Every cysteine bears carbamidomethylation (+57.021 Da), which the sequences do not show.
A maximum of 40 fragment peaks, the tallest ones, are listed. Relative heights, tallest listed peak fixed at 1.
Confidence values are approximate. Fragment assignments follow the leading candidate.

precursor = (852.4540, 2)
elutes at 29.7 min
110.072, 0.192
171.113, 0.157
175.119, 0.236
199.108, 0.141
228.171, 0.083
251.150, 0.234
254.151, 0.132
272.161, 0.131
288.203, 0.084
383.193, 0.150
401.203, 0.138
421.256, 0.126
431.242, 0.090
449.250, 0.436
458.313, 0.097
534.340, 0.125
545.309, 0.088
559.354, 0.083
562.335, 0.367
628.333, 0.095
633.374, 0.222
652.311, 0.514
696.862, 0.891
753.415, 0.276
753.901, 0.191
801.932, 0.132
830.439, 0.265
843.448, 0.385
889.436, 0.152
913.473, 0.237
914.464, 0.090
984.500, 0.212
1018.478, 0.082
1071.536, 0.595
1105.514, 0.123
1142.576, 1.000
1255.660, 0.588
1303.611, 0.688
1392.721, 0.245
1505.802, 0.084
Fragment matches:
* 175.12 = y1
* 288.20 = y2
* 458.31 = y4
* 559.35 = y5
* 913.47 = y8
* 984.50 = y9
* 1071.54 = y10
* 1142.58 = y11
* 1255.66 = y12
* 628.33 = y12(2+)
* 1392.72 = y13
* 696.86 = y13(2+)
* 1505.80 = y14
* 801.93 = y15(2+)
* 199.11 = b2
* 449.25 = b4
* 562.34 = b5
* 633.37 = b6
* 431.24 = b4-H2O
* 171.11 = a2
* 421.26 = a4
* 534.34 = a5
* 843.45 = precursor-H2O(2+)
* 251.15 = internal IH
* 254.15 = internal LAS-H2O
* 272.16 = internal LAS
* 110.07 = imm H
Top hit: TPIHLASACGHTAVLR
Estimated confidence: 99%
Molecular formula: C73H122N24O21S; Monoisotopic mass: 1702.8937 Da; Precursor mass error: -0.2 ppm; Intensity explained: 72%; Bonds covered: 12 of 15; Precursor neutral mass: 1702.893 Da; Residues whose order the peaks leave open: C9-H11, A13-V14

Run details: Species sampled: Homo sapiens. Peptides were produced with trypsin as the protease. Fragmentation by HCD.